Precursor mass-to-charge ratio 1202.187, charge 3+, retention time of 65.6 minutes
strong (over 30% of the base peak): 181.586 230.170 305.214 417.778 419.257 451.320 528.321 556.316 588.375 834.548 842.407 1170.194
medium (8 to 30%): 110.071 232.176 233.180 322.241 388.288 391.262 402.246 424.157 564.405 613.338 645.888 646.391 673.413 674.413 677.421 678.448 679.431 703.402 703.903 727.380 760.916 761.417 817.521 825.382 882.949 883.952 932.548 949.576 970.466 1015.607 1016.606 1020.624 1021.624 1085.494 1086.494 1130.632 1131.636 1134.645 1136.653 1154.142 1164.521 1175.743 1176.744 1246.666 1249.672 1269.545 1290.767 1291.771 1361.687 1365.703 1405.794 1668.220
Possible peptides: {"[+304.2071]-NHGNDQDS[+79.9663]DNDEDEDDDDIIDRNIK[+304.2071]": "confident"}
PTMs: a TMTpro tag on the N-terminus, phosphorylation on S8 and a TMTpro tag on K25
Explained intensity: 67%
Protein: phosphatidate phosphatase (PF3D7_0303200, O77317)
Protein positions: 202-226
Protein's organism: Plasmodium falciparum
Assignments: 419.257 = b1, 451.320 = y1, 417.778 = y4 2+, 842.407 = b5, 556.316 = b2, 528.321 = a2, 305.214 = whole tag, 834.548 = y4, 588.375 = y7 2+, 646.391 = y8 2+ iso1, 110.071 = Imm-H, 727.380 = b4, 645.888 = y8 2+, 613.338 = b3, 1086.494 = b7 iso1, 1085.494 = b7, 1176.744 = y7 iso1, 1175.743 = y7, 424.157 = internal HGND, 391.262 = a1, 564.405 = y2, 703.903 = y9 2+ iso1, 703.402 = y9 2+, 1291.771 = y8 iso1, 678.448 = y3, 817.521 = y4-NH3, 949.576 = y5, 970.466 = b6, 1269.545 = b9-H3PO4, 932.548 = y5-NH3, 1290.767 = y8, 882.949 = y12 2+, 825.382 = b5-NH3, 760.916 = y10 2+, 1405.794 = y9

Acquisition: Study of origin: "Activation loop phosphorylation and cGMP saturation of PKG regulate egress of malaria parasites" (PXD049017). Sample species: Plasmodium falciparum 3D7. The sample: strain: 3D7; material: schizonts; treatment: compound 2 for 2 h then washout for 15 min; extract: phosphopeptides (SMOAC TiO2 and Fe-NTA), high pH reversed-phase fraction; tmt mix: PKG-GFP control, pkg T695A and pkg T695E lines (rapamycin treated), 3 biological x 2 technical replicates; fraction: 4. enzyme=trypsin. Acquired on Orbitrap Eclipse with HCD.